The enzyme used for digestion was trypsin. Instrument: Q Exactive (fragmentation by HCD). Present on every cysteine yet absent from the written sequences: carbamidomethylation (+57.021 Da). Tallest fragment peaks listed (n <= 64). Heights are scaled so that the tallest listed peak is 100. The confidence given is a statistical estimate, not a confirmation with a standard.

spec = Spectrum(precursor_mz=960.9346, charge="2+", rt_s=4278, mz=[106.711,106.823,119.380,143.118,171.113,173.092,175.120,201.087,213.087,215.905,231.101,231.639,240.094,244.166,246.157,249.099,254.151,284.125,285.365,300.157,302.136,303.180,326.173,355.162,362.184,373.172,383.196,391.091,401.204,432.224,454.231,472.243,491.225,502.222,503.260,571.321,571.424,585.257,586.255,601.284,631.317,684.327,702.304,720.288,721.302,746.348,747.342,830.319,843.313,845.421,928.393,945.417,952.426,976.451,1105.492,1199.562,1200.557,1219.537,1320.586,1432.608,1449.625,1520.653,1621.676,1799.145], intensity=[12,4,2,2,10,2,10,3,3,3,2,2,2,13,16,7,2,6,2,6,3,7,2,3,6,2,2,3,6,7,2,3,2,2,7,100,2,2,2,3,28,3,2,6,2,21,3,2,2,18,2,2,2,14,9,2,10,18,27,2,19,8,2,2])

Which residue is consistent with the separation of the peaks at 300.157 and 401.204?
The observed gap, 101.047, agrees with the residue mass of threonine (T), 101.048.

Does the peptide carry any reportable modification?
Yes. To be listed: deamidation on N12.

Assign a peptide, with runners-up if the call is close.
VAETAETNEMVN(+0.98)GAAEQR
Assignment confidence: 0.99

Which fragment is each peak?
y1 at 175.120, y2 at 303.180, y3 at 432.224, y4 at 503.260, y6 at 631.317, y7 at 746.348, y8 at 845.421, y9 at 976.451, y10 at 1105.492, y11 at 1219.537, y12 at 1320.586, y13 at 1449.625, y14 at 1520.653, b2 at 171.113, b3 at 300.157, b4 at 401.204, b5 at 472.243, b6 at 601.284, b9 at 945.417, y13-NH3 at 1432.608, b4-H2O at 383.196, b5-H2O at 454.231, b7-H2O at 684.327, b9-NH3 at 928.393, a2 at 143.118, precursor-NH3++ at 952.426, int TA at 173.092, int AE at 201.087, int AET-H2O at 284.125, int AET at 302.136, int AETA at 373.172

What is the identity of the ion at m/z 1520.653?
m/z 1520.653 is y14: the last 14 residues (AETNEMVNGAAEQR), charge 1+.

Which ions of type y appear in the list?
y1, y2, y3, y4, y6, y7, y8, y9, y10, y11, y12, y13 and y14.

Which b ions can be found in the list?
b2, b3, b4, b5, b6 and b9.

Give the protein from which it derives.
Spectrin beta chain (SPTBN1, A0A1D5PJY1, Gallus gallus), residues 2140 to 2157.